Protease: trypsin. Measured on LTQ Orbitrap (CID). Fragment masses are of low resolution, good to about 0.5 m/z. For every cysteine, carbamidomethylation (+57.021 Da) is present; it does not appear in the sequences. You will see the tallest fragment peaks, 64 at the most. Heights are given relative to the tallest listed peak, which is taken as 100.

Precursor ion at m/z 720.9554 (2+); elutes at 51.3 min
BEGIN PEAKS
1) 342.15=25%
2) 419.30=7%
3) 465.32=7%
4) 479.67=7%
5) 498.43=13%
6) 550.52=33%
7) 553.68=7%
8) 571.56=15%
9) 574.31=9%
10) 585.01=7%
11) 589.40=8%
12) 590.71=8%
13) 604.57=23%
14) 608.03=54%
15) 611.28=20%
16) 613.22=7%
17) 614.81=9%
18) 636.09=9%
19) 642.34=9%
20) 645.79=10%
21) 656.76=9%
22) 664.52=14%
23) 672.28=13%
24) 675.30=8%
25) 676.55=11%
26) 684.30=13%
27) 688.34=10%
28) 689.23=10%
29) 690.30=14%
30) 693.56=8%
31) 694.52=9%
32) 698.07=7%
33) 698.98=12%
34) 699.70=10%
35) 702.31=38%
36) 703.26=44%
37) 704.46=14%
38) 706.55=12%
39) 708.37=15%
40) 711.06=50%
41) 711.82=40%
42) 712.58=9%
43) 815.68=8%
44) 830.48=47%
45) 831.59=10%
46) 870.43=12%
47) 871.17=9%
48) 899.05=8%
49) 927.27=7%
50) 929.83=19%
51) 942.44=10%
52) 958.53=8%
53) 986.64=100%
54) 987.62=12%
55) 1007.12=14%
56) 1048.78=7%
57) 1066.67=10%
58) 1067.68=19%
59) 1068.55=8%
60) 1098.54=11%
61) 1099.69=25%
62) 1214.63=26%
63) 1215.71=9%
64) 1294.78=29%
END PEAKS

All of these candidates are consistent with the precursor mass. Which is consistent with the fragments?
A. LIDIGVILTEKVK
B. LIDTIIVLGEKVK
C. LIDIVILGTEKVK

A - LIDIGVILTEKVK.

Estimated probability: 99%
Peaks accounted for:
604.57 → y_5
830.48 → y_7
929.83 → y_8
465.32 → y_8++
986.64 → y_9
1099.69 → y_10
550.52 → y_10++
1214.63 → y_11
608.03 → y_11++
664.52 → y_12++
342.15 → b_3
611.28 → b_6
1067.68 → b_10
1294.78 → b_12
706.55 → b_7-H2O
831.59 → y_7 iso1
987.62 → y_9 iso1
1068.55 → b_10 iso1
1215.71 → y_11 iso1